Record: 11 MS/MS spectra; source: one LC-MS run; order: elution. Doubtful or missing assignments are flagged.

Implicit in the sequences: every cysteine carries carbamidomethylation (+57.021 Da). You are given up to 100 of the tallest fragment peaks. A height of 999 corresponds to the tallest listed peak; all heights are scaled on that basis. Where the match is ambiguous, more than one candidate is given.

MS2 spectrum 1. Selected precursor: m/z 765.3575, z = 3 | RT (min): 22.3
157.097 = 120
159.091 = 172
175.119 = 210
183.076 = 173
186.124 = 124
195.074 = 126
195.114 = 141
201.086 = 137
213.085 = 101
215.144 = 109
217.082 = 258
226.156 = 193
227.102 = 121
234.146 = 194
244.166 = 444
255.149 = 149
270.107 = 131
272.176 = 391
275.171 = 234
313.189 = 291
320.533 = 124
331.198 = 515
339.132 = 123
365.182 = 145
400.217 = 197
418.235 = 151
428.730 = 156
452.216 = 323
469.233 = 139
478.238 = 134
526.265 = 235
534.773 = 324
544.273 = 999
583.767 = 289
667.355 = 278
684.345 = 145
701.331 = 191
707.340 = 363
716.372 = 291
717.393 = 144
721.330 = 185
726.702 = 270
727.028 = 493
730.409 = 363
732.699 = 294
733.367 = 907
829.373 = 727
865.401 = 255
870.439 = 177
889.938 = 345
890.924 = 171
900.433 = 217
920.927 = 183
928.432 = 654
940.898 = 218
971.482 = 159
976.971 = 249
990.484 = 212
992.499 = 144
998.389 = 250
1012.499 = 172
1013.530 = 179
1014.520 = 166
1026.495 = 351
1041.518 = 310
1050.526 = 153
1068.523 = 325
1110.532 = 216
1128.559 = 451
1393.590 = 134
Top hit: SPERTEEVLSPDGS[+79.9663]PSKSPSK
Assignment confidence: confident
Error: +1.4 ppm
From protein: Gamma-adducin (Add3, Q9QYB5)
Observed mass: 2293.051 Da
Fragment ions: 234.146 y2 | 331.198 y3 | 418.235 y4 | 730.409 y7 | 583.767 y11^2 | 733.367 y14^2 | 829.373 b7 | 928.432 b8 | 1041.518 b9 | 1128.559 b10 | 313.189 y3-H2O | 400.217 y4-H2O | 428.730 y9-H3PO4^2 | 971.482 y10-H3PO4 | 1068.523 y11-H3PO4 | 534.773 y11-H3PO4^2 | 1110.532 b10-H2O | 889.938 b17-H3PO4^2 | 157.097 a2 | 1013.530 a9 | 732.699 precursor-H3PO4^3 | 270.107 PDG internal

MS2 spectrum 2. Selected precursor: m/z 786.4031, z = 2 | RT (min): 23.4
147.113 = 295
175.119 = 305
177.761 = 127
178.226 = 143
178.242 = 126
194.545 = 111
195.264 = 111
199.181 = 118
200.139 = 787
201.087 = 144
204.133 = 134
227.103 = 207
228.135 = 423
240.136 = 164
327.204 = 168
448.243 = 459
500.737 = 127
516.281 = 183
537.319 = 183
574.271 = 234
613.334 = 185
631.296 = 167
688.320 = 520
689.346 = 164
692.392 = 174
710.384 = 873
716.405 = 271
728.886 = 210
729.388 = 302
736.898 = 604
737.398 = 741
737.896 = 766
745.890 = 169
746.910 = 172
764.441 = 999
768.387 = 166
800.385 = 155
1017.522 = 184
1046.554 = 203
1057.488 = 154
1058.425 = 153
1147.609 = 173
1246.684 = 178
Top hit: NIVTPRT[+79.9663]PPPSQGK
Assignment confidence: fairly confident
Close rivals: NIVT[+79.9663]PRTPPPSQGK, doubtful
The doubt is over which residue is modified.
Error: +3.0 ppm
From protein: Myelin basic protein (Mbp, P04370)
Observed mass: 1570.792 Da
Fragment ions, assuming the first: 147.113 y1 | 204.133 y2 | 516.281 y5 | 613.334 y6 | 710.384 y7 | 729.388 y13^2 | 228.135 b2 | 327.204 b3 | 1147.609 y11-H3PO4 | 1246.684 y12-H3PO4 | 764.441 b7-H3PO4 | 200.139 a2 | 737.398 precursor-H3PO4^2 | 737.896 precursor-H3PO4^2 iso1

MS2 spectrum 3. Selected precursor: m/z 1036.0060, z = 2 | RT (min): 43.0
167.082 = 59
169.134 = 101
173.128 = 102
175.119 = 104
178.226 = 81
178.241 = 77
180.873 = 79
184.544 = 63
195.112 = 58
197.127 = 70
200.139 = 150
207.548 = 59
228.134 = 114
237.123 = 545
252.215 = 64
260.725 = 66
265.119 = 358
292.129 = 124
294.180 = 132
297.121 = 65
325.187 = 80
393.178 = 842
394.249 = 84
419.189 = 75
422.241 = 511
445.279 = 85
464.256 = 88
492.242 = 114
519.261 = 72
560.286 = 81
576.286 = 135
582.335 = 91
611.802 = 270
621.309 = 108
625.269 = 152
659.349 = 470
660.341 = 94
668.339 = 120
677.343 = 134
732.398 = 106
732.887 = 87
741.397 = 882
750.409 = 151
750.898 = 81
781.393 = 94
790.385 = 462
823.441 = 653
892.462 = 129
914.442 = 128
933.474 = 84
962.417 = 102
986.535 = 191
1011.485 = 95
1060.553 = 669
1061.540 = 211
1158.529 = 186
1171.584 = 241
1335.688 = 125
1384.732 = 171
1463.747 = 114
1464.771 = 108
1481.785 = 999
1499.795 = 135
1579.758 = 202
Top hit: TYQVPPVQPAS[+79.9663]PGSHNALK
Assignment confidence: confident
Error: +1.9 ppm
From protein: WD repeat-containing protein 7 (Wdr7, Q920I9)
Observed mass: 2069.997 Da
Fragment ions: 445.279 y4 | 582.335 y5 | 823.441 y8 | 1158.529 y11 | 1579.758 y15 | 790.385 y15^2 | 265.119 b2 | 393.178 b3 | 492.242 b4 | 892.462 y9-H3PO4 | 1060.553 y11-H3PO4 | 1384.732 y14-H3PO4 | 1481.785 y15-H3PO4 | 741.397 y15-H3PO4^2 | 668.339 b6-H2O | 237.123 a2 | 169.134 VP-CO internal | 195.112 PP internal | 197.127 VP internal | 200.139 QV-CO internal | 228.134 QV internal | 292.129 YQ internal | 294.180 VPP internal | 325.187 QVP internal | 422.241 QVPP internal

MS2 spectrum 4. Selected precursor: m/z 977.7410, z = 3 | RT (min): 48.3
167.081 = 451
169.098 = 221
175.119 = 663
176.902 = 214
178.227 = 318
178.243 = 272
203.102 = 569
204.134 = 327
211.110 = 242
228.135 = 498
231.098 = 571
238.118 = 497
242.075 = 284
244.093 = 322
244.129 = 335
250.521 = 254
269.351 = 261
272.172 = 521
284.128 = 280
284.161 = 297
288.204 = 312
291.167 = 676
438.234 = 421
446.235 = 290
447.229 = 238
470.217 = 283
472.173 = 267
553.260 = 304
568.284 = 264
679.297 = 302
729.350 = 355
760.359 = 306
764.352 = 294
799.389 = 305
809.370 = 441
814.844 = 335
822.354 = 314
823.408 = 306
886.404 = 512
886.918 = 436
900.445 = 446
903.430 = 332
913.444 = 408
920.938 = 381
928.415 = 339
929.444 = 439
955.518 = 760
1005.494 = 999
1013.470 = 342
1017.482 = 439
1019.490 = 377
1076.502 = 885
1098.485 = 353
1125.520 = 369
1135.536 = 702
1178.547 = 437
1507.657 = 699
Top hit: TEGDS[+79.9663]PAAALS[+79.9663]PQM[+15.9949]HQEPVQQDFSGK
Assignment confidence: fairly confident
Error: +6.2 ppm
From protein: Ankyrin-2 (Ank2, Q8C8R3)
Observed mass: 2930.201 Da
Fragment ions: 204.134 y2 | 291.167 y3 | 438.234 y4 | 553.260 y5 | 809.370 y7 | 1005.494 y9 | 886.404 y15^2 | 231.098 b2 | 211.110 y4-NH3^2 | 472.173 b5-H3PO4 | 203.102 a2

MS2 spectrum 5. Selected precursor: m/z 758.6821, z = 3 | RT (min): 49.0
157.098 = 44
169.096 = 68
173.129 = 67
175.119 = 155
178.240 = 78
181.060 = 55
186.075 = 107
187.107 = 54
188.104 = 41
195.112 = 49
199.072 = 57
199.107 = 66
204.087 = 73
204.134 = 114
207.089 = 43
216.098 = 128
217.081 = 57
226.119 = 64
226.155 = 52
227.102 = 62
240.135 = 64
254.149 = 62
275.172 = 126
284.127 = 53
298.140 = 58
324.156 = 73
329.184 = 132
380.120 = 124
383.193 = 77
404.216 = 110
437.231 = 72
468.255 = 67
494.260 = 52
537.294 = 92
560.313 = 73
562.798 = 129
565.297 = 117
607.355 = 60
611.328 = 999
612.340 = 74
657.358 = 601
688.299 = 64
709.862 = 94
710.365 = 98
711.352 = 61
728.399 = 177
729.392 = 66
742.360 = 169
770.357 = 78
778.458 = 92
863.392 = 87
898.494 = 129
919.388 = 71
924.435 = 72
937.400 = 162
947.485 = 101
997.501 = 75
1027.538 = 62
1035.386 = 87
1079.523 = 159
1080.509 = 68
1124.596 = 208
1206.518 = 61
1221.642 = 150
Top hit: SQGGGDSVS[+79.9663]PTPPEGLAPGVEAGK
Assignment confidence: fairly confident
Close rivals: SQGGGDS[+79.9663]VSPTPPEGLAPGVEAGK, doubtful
The doubt is over which residue is modified.
Error: +1.4 ppm
From protein: Active breakpoint cluster region-related protein (Abr, Q5SSL4)
Observed mass: 2273.024 Da
Fragment ions, assuming the first: 204.134 y2 | 275.172 y3 | 404.216 y4 | 560.313 y6 | 657.358 y7 | 329.184 y7^2 | 728.399 y8 | 898.494 y10 | 1027.538 y11 | 1124.596 y12 | 562.798 y12^2 | 1221.642 y13 | 611.328 y13^2 | 710.365 y15^2 | 216.098 b2 | 688.299 b8 | 187.107 y2-NH3 | 199.072 b2-NH3 | 1035.386 b11-H2O | 188.104 a2 | 157.098 GV internal | 169.096 AP internal | 195.112 PP internal | 199.107 PT internal | 226.119 APG internal | 227.102 PE internal | 254.149 PGV internal | 284.127 PEG internal | 324.156 PPE internal | 383.193 PGVE internal | 494.260 PPEGL internal | 565.297 PPEGLA internal

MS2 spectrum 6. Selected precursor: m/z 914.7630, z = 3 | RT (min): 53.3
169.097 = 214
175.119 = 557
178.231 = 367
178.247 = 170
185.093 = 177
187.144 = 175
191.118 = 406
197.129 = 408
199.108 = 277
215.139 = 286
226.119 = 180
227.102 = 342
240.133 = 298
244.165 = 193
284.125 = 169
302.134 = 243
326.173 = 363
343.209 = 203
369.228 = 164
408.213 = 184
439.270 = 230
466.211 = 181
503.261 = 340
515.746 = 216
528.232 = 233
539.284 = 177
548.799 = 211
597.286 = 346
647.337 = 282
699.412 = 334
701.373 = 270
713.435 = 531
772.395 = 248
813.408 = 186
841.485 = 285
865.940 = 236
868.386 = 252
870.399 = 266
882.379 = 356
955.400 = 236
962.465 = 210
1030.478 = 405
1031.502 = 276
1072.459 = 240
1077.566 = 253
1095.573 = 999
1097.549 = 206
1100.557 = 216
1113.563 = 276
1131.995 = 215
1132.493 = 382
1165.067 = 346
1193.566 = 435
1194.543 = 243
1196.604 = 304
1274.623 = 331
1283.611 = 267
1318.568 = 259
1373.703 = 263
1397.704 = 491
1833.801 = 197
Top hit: KM[+15.9949]QVPTAEEMSSLTPESS[+79.9663]PELAKR
Assignment confidence: leaning
Close rivals: KM[+15.9949]QVPTAEEMSSLTPES[+79.9663]SPELAKR, doubtful
The doubt is over which residue is modified.
From protein: Serine/threonine-protein kinase BRSK1 (Brsk1, Q5RJI5)
Observed mass: 2741.267 Da
Fragment ions, assuming the first: 175.119 y1 | 713.435 y6 | 1193.566 y10 | 597.286 y10^2 | 503.261 b4 | 701.373 b6 | 772.395 b7 | 1030.478 b9 | 515.746 b9^2 | 1095.573 y10-H3PO4 | 1196.604 y11-H3PO4 | 1318.568 b12-NH3 | 284.125 TAE-H2O internal | 302.134 TAE internal | 528.232 PTAEE internal

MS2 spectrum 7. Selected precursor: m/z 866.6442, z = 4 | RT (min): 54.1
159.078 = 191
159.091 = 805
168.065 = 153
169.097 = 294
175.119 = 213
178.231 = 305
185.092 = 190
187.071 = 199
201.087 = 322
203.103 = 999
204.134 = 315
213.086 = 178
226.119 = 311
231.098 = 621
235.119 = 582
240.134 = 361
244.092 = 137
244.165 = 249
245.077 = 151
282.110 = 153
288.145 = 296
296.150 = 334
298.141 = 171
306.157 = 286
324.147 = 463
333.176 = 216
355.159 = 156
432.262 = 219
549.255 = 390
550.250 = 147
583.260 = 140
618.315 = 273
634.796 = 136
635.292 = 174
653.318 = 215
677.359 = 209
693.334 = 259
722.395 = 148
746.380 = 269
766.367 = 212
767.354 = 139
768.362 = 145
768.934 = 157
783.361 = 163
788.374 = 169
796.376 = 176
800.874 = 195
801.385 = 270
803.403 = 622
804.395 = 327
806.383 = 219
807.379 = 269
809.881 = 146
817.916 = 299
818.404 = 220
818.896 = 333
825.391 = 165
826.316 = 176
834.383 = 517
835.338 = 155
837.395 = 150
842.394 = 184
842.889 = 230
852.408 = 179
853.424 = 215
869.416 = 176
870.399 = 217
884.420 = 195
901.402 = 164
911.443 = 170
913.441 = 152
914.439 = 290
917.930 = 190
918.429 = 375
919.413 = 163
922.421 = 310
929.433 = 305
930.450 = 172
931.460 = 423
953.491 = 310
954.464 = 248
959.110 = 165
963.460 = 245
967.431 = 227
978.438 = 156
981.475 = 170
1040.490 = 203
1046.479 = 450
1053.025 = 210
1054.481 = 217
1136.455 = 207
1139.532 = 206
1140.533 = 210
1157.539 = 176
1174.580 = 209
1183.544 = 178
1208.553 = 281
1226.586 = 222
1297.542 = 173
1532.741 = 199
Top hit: APHWTSASLTEAAAHPHS[+79.9663]PEMKDQGGAGEGLSR
Assignment confidence: tentative
Close rivals: APHWTS[+79.9663]ASLTEAAAHPHSPEMKDQGGAGEGLSR, doubtful; APHWTSAS[+79.9663]LTEAAAHPHSPEMKDQGGAGEGLSR, doubtful; APHWT[+79.9663]SASLTEAAAHPHSPEMKDQGGAGEGLSR, doubtful
The doubt is over which residue is modified.
From protein: Microtubule-associated protein 2 (Map2, P20357)
Observed mass: 3462.548 Da
Fragment ions, assuming the first: 175.119 y1 | 432.262 y4 | 618.315 y6 | 746.380 y8 | 803.403 y9 | 931.460 y10 | 1046.479 y11 | 1174.580 y12 | 653.318 y13^2 | 169.097 b2 | 306.157 b3 | 766.367 b15^2 | 913.441 y10-H2O | 914.439 y10-NH3 | 1157.539 y12-NH3 | 800.874 y16-H3PO4^2 | 288.145 b3-H2O | 917.930 b18-H3PO4^2 | 244.092 GEG internal | 159.091 immonium W | 918.429 b18-H3PO4^2 iso1

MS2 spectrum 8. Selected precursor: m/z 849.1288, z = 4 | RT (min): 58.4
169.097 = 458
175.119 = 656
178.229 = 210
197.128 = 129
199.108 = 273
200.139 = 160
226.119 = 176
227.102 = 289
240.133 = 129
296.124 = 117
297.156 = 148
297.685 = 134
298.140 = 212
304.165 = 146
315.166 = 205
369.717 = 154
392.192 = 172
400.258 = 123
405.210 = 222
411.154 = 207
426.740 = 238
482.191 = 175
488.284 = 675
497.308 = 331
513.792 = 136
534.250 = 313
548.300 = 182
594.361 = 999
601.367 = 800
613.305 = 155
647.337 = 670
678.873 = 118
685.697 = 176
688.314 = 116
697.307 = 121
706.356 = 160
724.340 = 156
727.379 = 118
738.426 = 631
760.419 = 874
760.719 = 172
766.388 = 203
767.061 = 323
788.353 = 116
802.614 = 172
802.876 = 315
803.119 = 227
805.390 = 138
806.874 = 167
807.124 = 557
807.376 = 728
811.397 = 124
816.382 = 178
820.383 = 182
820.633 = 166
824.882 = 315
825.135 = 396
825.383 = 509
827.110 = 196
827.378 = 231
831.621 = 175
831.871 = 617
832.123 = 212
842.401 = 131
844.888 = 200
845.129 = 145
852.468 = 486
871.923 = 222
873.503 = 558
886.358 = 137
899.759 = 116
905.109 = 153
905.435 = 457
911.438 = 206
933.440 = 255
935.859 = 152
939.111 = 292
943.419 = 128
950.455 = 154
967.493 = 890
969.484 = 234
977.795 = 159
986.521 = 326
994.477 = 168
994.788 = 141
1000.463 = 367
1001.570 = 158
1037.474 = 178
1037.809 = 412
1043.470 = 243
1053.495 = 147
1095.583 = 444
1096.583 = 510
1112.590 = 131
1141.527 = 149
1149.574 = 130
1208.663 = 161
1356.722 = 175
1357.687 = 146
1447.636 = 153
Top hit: APES[+79.9663]DTGDEDQDQERDAVFLKDNHLAIER
Assignment confidence: leaning
Close rivals: APESDT[+79.9663]GDEDQDQERDAVFLKDNHLAIER, doubtful
The doubt is over which residue is modified.
From protein: Erythrocyte membrane protein band 4.1 like 1 (Epb41l1, E9PV14)
Observed mass: 3392.486 Da
Fragment ions, assuming the first: 175.119 y1 | 304.165 y2 | 488.284 y4 | 601.367 y5 | 738.426 y6 | 369.717 y6^2 | 852.468 y7 | 426.740 y7^2 | 967.493 y8 | 1095.583 y9 | 548.300 y9^2 | 1208.663 y10 | 766.388 y19^3 | 905.109 y23^3 | 169.097 b2 | 298.140 b3 | 950.455 y8-NH3 | 482.191 b5-H3PO4 | 1096.583 y9 iso1

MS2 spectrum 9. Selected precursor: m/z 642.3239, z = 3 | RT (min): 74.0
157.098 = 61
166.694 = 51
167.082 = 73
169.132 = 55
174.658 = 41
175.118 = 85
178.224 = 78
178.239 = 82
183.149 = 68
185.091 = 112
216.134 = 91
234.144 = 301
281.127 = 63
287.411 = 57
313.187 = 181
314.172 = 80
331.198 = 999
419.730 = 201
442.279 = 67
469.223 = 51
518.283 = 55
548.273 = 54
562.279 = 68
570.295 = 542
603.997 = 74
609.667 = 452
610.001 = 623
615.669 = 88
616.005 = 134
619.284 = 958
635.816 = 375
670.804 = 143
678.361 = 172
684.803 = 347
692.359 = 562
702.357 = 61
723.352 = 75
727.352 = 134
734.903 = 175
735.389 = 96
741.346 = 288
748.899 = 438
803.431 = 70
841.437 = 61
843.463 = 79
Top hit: RS[+79.9663]LDRLDSVDMLLPSK
Assignment confidence: leaning
Close rivals: RSLDRLDS[+79.9663]VDMLLPSK, doubtful
The doubt is over which residue is modified.
From protein: Disks large-associated protein 4 (Dlgap4, B1AZP2)
Observed mass: 1923.950 Da
Fragment ions, assuming the first: 234.144 y2 | 331.198 y3 | 803.431 y7 | 619.284 b10^2 | 684.803 b11^2 | 741.346 b12^2 | 216.134 y2-H2O | 313.187 y3-H2O | 314.172 y3-NH3 | 157.098 y3-H2O^2 | 419.730 b7-H3PO4^2 | 570.295 b10-H3PO4^2 | 635.816 b11-H3PO4^2 | 692.359 b12-H3PO4^2 | 748.899 b13-H3PO4^2 | 609.667 precursor-H3PO4^3 | 167.082 PS-H2O internal | 185.091 PS internal | 610.001 precursor-H3PO4^3 iso1

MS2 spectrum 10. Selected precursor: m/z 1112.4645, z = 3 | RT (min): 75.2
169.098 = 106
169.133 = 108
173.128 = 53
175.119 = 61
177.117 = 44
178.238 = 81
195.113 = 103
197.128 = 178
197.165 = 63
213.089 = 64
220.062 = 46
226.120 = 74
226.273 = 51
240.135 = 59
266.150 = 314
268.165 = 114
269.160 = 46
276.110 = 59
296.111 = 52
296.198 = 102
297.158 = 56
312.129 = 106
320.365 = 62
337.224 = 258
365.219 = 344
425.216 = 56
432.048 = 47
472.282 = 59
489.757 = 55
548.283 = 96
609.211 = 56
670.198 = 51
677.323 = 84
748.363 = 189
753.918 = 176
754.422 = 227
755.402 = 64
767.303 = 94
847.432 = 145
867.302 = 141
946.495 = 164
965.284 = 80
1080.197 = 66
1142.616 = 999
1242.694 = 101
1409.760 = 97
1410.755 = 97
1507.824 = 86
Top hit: CYSVQEPS[+79.9663]EDS[+79.9663]EEEPPAVPVVVAESQSAR
Assignment confidence: leaning
Close rivals: CYS[+79.9663]VQEPS[+79.9663]EDSEEEPPAVPVVVAESQSAR, doubtful
The doubt is over which residue is modified.
Observed mass: 3334.372 Da
Fragment ions, assuming the first: 175.119 y1 | 548.283 y5 | 677.323 y6 | 748.363 y7 | 847.432 y8 | 946.495 y9 | 1142.616 y11 | 1409.760 y14 | 753.918 y15^2 | 767.303 b6 | 296.111 a2 | 266.150 PPA internal | 268.165 PAV internal | 296.198 VPV internal | 365.219 PPAV internal | 754.422 y15^2 iso1 | 1410.755 y14 iso1

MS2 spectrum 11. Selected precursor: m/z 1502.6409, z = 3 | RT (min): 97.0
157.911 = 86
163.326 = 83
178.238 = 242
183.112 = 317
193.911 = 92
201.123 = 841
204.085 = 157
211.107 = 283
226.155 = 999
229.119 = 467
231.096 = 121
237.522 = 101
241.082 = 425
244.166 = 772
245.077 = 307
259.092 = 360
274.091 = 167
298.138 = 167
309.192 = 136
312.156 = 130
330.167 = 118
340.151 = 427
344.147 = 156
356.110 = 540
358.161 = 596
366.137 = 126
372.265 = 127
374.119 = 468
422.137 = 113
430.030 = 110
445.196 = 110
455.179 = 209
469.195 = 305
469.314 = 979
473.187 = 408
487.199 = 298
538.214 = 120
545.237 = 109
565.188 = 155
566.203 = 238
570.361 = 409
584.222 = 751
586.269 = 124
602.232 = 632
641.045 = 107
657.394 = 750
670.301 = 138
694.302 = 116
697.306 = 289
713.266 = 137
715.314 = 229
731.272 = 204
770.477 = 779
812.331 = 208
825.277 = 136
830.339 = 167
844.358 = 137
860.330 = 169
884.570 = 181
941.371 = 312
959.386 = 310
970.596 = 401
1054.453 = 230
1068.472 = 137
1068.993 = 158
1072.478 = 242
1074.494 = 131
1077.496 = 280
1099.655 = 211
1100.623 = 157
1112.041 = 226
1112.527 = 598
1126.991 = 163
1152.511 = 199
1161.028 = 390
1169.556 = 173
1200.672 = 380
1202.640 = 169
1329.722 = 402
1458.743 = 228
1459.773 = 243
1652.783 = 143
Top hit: EVEEDLDELYDSLEMYNPS[+79.9663]DS[+79.9663]GPEMEETESILSTPKPK
Assignment confidence: tentative
Close rivals: EVEEDLDELYDS[+79.9663]LEMYNPS[+79.9663]DSGPEMEETESILSTPKPK, doubtful
The doubt is over which residue is modified.
Observed mass: 4504.901 Da
Fragment ions, assuming the first: 244.166 y2 | 372.265 y3 | 469.314 y4 | 570.361 y5 | 657.394 y6 | 770.477 y7 | 970.596 y9 | 1329.722 y12 | 229.119 b2 | 358.161 b3 | 487.199 b4 | 602.232 b5 | 715.314 b6 | 830.339 b7 | 959.386 b8 | 1072.478 b9 | 226.155 y2-H2O | 1161.028 y21-H3PO4^2 | 211.107 b2-H2O | 340.151 b3-H2O | 469.195 b4-H2O | 584.222 b5-H2O | 697.306 b6-H2O | 812.331 b7-H2O | 941.371 b8-H2O | 1054.453 b9-H2O | 201.123 a2 | 330.167 a3 | 231.096 ET internal | 241.082 EE-H2O internal | 245.077 ED internal | 259.092 EE internal | 344.147 DLD internal | 356.110 EED-H2O internal | 374.119 EED internal | 445.196 DSLE internal | 473.187 VEED internal

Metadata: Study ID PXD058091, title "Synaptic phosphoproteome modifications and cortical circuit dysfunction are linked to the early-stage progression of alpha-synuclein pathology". The sample material stems from Mus musculus. Conditions of this sample: strain: C57; material: sensorimotor cortex homogenate; treatment: monomeric alpha-synuclein (control); time: 3 months post-injection; extract: phosphopeptide enrichment (PolyMAC). Digested with trypsin. The measurements used Orbitrap Fusion Lumos as the mass spectrometer and HCD for fragmentation.